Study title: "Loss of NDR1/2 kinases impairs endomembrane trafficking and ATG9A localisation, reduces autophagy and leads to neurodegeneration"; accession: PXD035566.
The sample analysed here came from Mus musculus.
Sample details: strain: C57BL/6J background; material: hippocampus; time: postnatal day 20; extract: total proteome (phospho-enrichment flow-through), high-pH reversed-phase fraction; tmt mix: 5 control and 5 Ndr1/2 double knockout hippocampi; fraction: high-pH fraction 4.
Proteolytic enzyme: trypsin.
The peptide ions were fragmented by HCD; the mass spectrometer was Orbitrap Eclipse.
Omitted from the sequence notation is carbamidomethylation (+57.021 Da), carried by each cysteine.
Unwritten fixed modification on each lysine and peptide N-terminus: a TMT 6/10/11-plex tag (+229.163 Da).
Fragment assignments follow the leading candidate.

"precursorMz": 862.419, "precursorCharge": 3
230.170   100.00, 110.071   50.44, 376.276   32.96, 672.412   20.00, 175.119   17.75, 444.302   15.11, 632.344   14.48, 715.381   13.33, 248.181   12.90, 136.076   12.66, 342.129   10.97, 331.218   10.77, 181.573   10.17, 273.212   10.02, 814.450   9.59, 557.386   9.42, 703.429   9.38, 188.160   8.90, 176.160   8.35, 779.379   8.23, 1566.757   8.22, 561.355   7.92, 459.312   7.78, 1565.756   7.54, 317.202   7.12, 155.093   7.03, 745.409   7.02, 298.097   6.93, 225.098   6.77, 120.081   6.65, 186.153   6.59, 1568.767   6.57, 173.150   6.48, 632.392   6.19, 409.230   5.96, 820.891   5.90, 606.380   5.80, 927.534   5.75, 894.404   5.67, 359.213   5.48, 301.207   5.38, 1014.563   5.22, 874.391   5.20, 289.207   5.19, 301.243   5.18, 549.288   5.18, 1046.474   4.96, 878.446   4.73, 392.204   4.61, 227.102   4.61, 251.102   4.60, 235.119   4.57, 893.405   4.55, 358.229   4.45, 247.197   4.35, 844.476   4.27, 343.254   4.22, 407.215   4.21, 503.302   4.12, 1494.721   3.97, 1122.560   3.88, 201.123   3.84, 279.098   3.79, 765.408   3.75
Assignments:
| m/z | ion |
|---|---|
| 376.276 | y1 +K |
| 317.202 | b1 +S |
| 820.891 | b12^2 |
| 459.312 | y2-CH4SO |
| 606.380 | y3-CH4SO |
| 874.391 | b5-NH3 |
| 1046.474 | b7-NH3 |
| 289.207 | a1 |
| 120.081 | F immonium |
| 136.076 | Y immonium |
| 230.170 | tag ion |
Top hit: SCEREATVLSYDGSMFM(+15.99)K
Estimated confidence: speculative
Not ruled out: SCEREATVLSYDGSM(+15.99)FMK [speculative]
The fragments leave the site open.
Observed mass: 2584.235 Da